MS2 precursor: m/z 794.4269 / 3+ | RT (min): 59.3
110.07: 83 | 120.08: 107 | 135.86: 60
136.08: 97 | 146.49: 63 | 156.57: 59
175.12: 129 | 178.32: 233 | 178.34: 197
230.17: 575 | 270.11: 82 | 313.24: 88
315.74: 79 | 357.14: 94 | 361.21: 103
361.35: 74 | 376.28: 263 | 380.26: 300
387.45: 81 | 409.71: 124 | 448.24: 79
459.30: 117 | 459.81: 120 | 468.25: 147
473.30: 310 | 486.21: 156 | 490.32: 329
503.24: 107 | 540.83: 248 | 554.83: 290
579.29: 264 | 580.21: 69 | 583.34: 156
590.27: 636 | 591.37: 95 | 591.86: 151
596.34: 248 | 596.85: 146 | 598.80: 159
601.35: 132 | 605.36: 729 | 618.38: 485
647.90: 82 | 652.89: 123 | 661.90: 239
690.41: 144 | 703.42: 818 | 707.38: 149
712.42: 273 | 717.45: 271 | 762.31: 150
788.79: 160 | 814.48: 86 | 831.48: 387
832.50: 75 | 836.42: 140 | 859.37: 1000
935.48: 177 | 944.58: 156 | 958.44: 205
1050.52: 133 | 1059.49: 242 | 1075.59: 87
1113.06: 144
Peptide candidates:
1. [TMT6plex]-K[TMT6plex]ATWYTLTVPGDSPC[Carbamidomethyl]AR [99%]
Precursor mass error: -1.1 ppm
Matched intensity: 52%
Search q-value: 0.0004
Source protein: Rab9 effector protein with kelch motifs (RABEPK, Q7Z6M1)
Residues: 15-31
Species: Homo sapiens
Measured neutral mass: 2380.259 Da
Order not fixed by the main ion series: K1-T3, G11-D12, P14-A16
Fragment annotation: y1 175.12; y4 503.24; y5 590.27; y7 762.31; y8 859.37; y9 958.44; y10 1059.49; b3^2 380.26; b4^2 473.30; b5^2 554.83; b6^2 605.36; b7^2 661.90; b8^2 712.42; y4-NH3 486.21; b6-H2O^2 596.34; b6-NH3^2 596.85; b7-H2O^2 652.89; b8-H2O^2 703.42; internal-PGD 270.11; internal-PGDS 357.14; imm(Y) 136.08; whole tag 230.17

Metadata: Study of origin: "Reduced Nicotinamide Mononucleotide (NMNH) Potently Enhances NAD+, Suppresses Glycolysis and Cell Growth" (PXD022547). Derived from Homo sapiens. Sample conditions: material: cultured cells. Protease: trypsin. For these measurements the instrument was Orbitrap Fusion Lumos and fragmentation was done by HCD.